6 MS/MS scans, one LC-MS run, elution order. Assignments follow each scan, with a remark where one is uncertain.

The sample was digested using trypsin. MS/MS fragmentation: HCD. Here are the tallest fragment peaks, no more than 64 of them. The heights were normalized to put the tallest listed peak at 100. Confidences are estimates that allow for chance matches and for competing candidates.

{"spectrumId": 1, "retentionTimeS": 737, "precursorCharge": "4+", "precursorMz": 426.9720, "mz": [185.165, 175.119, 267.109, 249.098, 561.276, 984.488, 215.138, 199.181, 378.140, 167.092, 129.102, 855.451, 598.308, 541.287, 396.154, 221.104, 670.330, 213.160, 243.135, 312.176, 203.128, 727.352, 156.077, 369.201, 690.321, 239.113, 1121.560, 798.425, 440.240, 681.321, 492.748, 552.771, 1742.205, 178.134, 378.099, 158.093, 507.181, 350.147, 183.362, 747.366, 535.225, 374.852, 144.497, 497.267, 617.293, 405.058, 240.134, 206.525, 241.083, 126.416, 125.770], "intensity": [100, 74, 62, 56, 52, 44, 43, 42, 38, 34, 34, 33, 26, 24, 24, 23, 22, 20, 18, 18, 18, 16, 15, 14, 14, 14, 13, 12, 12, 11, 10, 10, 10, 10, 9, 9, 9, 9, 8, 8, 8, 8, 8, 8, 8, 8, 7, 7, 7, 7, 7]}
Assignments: y1 +R at 175.119 | y2 +H at 312.176 | y3 +Q at 440.240 | y4 +T at 541.287 | y5 +E at 670.330 | y6 +K(cam) at 855.451 | y7 +E at 984.488 | y7++ at 492.748 | y8 +H at 1121.560 | y8++ at 561.276 | y10++ +EE at 690.321 | b2 +VL at 213.160 | y1-NH3 at 158.093 | y8-NH3++ at 552.771 | y9-NH3++ at 617.293 | y10-H2O++ at 681.321 | a2 at 185.165 | LE-CO internal at 215.138 | EH-CO internal at 239.113 | LE internal at 243.135 | EH-H2O internal at 249.098 | EH internal at 267.109 | EEH-H2O internal at 378.140 | EEH internal at 396.154
Peptide call: VLLEEHEK(cam)ETQHR
Probability correct: 30%
Close rivals: VLLEEHEKETQH(cam)R [20%]; VLLEEHE(cam)KETQHR [15%]; VLLEEHEKE(cam)TQHR [5%]
Positional isomers that this scan does not fully resolve.

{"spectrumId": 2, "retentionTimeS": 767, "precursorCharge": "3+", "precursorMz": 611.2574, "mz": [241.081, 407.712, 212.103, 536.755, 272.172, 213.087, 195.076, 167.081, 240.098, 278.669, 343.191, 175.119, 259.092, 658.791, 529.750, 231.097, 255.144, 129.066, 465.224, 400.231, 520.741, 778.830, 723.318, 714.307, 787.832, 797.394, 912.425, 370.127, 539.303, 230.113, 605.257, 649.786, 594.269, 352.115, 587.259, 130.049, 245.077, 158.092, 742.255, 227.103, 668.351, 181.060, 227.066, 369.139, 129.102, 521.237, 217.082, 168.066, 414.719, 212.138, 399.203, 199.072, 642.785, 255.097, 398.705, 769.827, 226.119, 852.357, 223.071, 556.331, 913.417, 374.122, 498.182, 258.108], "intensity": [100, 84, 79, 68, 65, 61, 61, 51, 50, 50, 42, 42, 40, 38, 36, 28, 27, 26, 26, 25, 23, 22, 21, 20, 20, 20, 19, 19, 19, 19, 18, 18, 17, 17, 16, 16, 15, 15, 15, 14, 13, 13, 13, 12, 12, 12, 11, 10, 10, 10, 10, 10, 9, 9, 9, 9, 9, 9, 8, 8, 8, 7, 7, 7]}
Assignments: y1 +R at 175.119 | y2 +P at 272.172 | y3 +Q at 400.231 | y4 +R at 556.331 | y4++ at 278.669 | y5++ +E at 343.191 | y6++ +E at 407.712 | y7++ +D at 465.224 | y8++ +E(me) at 536.755 | y9++ +D at 594.269 | y10++ +E at 658.791 | y11++ +E at 723.318 | y12++ +E at 787.832 | y13++ +E at 852.357 | b2 +QE at 258.108 | y1-NH3 at 158.092 | y2-NH3 at 255.144 | y4-NH3 at 539.303 | y5-NH3 at 668.351 | y6-NH3 at 797.394 | y6-H2O++ at 398.705 | y6-NH3++ at 399.203 | y7-NH3 at 912.425 | y10-H2O++ at 649.786 | y11-H2O++ at 714.307 | y12-H2O++ at 778.830 | b2-H2O at 240.098 | b2-NH3 at 241.081 | b3-H2O at 369.139 | b3-NH3 at 370.127 | b4-H2O at 498.182 | b6-H2O at 742.255 | a2 at 230.113 | p-H2O+++ at 605.257 | ED-CO internal at 217.082 | QP internal at 226.119 | ED-H2O internal at 227.066 | EE-CO internal at 231.097 | ED internal at 245.077 | EE internal at 259.092 | EED internal at 374.122
Peptide call: QEEEEDE(me)DEERQPR
Probability correct: 75%
Close rivals: QEEEE(me)DEDEERQPR [10%]
Positional isomers that this scan does not fully resolve.

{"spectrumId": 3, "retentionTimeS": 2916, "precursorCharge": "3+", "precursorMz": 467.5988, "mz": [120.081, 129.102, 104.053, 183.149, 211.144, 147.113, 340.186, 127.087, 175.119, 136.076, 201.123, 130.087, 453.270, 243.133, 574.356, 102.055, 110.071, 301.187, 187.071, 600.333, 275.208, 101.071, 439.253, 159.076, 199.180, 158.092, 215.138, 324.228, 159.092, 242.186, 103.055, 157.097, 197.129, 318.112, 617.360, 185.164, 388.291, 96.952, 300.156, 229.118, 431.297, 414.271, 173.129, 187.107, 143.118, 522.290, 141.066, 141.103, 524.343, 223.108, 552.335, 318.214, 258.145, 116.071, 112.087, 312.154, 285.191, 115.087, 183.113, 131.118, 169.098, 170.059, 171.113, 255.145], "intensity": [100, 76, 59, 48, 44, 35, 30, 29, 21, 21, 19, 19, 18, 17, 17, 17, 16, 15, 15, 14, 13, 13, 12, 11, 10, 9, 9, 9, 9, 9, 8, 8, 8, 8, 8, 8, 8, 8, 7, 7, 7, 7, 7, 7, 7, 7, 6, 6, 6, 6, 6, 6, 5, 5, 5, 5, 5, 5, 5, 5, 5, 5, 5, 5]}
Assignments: y1 +K at 147.113 | y2 +K(carb) at 318.214 | y3 +L at 431.297 | y5 +GE at 617.360 | b2 +LP at 211.144 | b3 +I at 324.228 | b4 +E at 453.270 | b5 +V at 552.335 | y1-H2O at 129.102 | y1-NH3 at 130.087 | y2-NH3 at 301.187 | y3-NH3 at 414.271 | y5-NH3 at 600.333 | a2 at 183.149 | a5 at 524.343 | GEL internal at 300.156 | MGE internal at 318.112 | PIE internal at 340.186 | PIEV internal at 439.253 | immonium E at 102.055 | immonium M at 104.053
Peptide call: LPIEVTMGELK(carb)K
Probability correct: 90%
Theoretical neutral mass: 1399.7745 Da | Precursor error: +0.1 ppm

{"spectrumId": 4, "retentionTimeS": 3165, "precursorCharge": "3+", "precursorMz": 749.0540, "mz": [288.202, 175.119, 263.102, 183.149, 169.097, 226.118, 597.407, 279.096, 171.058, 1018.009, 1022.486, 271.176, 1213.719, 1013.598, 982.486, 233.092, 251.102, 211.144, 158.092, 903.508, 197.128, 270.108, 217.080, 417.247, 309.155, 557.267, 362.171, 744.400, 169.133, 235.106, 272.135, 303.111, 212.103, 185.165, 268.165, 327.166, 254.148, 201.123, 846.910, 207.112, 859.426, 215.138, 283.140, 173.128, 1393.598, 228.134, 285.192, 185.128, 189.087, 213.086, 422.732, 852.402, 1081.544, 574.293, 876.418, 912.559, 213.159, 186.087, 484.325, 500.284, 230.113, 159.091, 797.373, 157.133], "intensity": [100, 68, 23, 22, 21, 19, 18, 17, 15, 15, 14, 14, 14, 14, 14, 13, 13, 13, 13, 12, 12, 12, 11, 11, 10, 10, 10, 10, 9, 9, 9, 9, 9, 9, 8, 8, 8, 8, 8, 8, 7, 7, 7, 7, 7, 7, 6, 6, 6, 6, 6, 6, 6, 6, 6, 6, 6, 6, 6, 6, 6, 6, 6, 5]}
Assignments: y1 +R at 175.119 | y2 +L at 288.202 | y3 +E at 417.247 | y12++ at 797.373 | y13++ +V at 846.910 | y16++ +GTI at 982.486 | y17++ +A at 1018.009 | b2 +LP at 211.144 | y1-NH3 at 158.092 | y2-NH3 at 271.176 | a2 at 183.149 | AGT-H2O internal at 212.103 | PAG internal at 226.118 | AGT internal at 230.113 | PAGT internal at 327.166
Peptide call: LPAGTIVYLVNRDDE(cam)DELR
Probability correct: 10%
Close rivals: LPAGTIVYLVNRD(cam)DEDELR [10%]; LPAGTIVYLVNRDD(cam)EDELR [10%]; LPAGTIVYLVNRDDED(cam)ELR [10%]
Positional isomers that this scan does not fully resolve.

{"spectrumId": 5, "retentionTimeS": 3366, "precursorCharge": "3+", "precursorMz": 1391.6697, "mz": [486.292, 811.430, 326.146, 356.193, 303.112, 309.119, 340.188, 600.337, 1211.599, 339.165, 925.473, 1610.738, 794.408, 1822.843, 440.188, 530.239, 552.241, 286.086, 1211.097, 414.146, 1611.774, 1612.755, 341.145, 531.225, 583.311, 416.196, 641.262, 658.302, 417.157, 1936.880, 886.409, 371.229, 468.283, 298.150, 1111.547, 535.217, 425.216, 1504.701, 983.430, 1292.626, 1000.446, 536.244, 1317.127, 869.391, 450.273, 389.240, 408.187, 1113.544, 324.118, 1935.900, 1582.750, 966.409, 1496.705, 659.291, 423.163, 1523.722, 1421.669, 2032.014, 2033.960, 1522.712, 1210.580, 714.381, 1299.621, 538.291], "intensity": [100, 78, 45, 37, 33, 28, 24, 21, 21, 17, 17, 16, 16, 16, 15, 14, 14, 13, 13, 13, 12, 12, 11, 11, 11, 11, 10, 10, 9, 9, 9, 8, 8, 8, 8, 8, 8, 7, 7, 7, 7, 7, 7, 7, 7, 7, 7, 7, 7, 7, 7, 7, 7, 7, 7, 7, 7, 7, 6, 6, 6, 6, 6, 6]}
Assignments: y3 +ELK at 389.240 | y4 +P at 486.292 | y5 +N at 600.337 | y6 +N at 714.381 | y7 +P at 811.430 | y8 +N at 925.473 | y9 +W at 1111.547 | y21++ at 1211.097 | y23++ +PD at 1317.127 | b3 +LNQ at 356.193 | b4 +C(pam) at 530.239 | b5 +Q at 658.302 | b7 +LD at 886.409 | b8 +N at 1000.446 | b9 +I at 1113.544 | y3-H2O at 371.229 | y4-H2O at 468.283 | y5-NH3 at 583.311 | y7-NH3 at 794.408 | b3-NH3 at 339.165 | b5-NH3 at 641.262 | b7-NH3 at 869.391 | b8-NH3 at 983.430 | b13-H2O at 1522.712 | b13-NH3 at 1523.722 | QC(pam) internal at 303.112 | NPN internal at 326.146 | LEP internal at 340.188 | NPE internal at 341.145 | C(pam)QL internal at 416.196 | NQC(pam) internal at 417.157 | NPNN internal at 440.188 | C(pam)QLD internal at 531.225 | PNNPE internal at 552.241 | y21++ M+1 at 1211.599
Peptide call: LNQC(pam)QLDNINALEPDHRVESEAGLTETWNPNNPELK
Probability correct: 40%

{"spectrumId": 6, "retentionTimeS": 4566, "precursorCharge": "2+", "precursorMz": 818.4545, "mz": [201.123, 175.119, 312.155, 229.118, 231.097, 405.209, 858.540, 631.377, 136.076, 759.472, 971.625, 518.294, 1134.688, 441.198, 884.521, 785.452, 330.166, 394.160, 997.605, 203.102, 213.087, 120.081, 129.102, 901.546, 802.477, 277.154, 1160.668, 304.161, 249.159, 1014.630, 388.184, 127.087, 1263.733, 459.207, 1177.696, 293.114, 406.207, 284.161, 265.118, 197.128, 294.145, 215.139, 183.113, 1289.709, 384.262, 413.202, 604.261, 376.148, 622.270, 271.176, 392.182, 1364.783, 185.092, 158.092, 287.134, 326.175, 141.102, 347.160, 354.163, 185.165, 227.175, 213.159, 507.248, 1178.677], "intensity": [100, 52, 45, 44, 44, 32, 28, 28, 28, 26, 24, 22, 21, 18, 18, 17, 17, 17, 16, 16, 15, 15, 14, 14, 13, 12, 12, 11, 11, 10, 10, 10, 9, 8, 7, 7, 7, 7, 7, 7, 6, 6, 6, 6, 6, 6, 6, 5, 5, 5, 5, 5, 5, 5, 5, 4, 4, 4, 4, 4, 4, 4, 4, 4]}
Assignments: y1 +R at 175.119 | y2 +E at 304.161 | y3 +T at 405.209 | y4 +L at 518.294 | y5 +I at 631.377 | y6 +K(carb) at 802.477 | y7 +V at 901.546 | y8 +L at 1014.630 | y9 +Y at 1177.696 | b2 +DL at 229.118 | b3 +T at 330.166 | b4 +E at 459.207 | b5 +Y at 622.270 | y1-NH3 at 158.092 | y2-NH3 at 287.134 | y3-NH3 at 388.184 | y6-NH3 at 785.452 | y7-NH3 at 884.521 | y8-NH3 at 997.605 | y9-NH3 at 1160.668 | y10-NH3 at 1289.709 | b3-H2O at 312.155 | b4-H2O at 441.198 | b5-H2O at 604.261 | a2 at 201.123 | LV-CO internal at 185.165 | LT-H2O internal at 197.128 | TE-CO internal at 203.102 | TE-H2O internal at 213.087 | LV internal at 213.159 | LT internal at 215.139 | IL internal at 227.175 | TE internal at 231.097 | YL-CO internal at 249.159 | EY-CO internal at 265.118 | VK(carb) internal at 271.176 | YL internal at 277.154 | EY internal at 293.114 | TEY-H2O internal at 376.148 | LVK(carb) internal at 384.262 | TEY internal at 394.160 | LTEY internal at 507.248 | immonium Y at 136.076
Peptide call: DLTEYLVK(carb)ILTER
Probability correct: 90%
Theoretical neutral mass: 1634.8879 Da | Precursor error: +4.0 ppm